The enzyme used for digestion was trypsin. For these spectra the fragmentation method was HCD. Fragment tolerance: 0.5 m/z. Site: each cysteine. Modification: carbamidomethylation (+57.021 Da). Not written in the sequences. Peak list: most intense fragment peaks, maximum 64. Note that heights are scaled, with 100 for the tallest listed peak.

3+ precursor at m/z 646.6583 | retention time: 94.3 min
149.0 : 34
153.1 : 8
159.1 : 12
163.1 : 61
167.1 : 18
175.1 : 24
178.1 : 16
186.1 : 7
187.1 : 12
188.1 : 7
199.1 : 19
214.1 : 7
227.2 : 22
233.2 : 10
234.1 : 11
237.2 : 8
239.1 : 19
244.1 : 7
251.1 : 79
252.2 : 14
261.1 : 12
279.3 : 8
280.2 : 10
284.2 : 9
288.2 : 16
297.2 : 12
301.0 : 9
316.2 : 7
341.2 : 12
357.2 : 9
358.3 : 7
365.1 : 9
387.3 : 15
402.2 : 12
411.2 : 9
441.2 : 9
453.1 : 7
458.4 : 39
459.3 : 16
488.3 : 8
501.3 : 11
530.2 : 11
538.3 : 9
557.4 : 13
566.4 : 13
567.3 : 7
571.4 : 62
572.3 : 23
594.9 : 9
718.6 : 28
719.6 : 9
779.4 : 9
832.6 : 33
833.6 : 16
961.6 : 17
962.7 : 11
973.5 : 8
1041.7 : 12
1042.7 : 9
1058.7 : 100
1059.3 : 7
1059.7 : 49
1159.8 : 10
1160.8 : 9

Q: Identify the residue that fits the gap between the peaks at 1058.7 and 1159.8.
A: The spacing comes out at 101.1. That corresponds to threonine (T), residue mass 101.0.

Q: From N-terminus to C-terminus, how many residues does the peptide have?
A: Residues: 17.

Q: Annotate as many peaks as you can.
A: 1058.7 (y9+), 251.1 (a2+), 571.4 (y5+), 458.4 (y4+), 832.6 (y7+), 718.6 (y6+), 175.1 (y1+), 572.3 (y5+ iso1), 961.6 (y8+), 288.2 (y2+), 459.3 (y4+ iso1), 833.6 (y7+ iso1), 387.3 (y3+), 566.4 (b5+), 261.1 (b2-H2O+), 962.7 (y8+ iso1), 530.2 (y9++), 1159.8 (y10+), 779.4 (b7+), 1160.8 (y10+ iso1), 538.3 (a5+), 719.6 (y6+ iso1), 279.3 (b2+)

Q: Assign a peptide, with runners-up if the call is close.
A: DYTGENVTPENFLAVLR
How sure: 0.99

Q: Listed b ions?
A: b2, b5 and b7.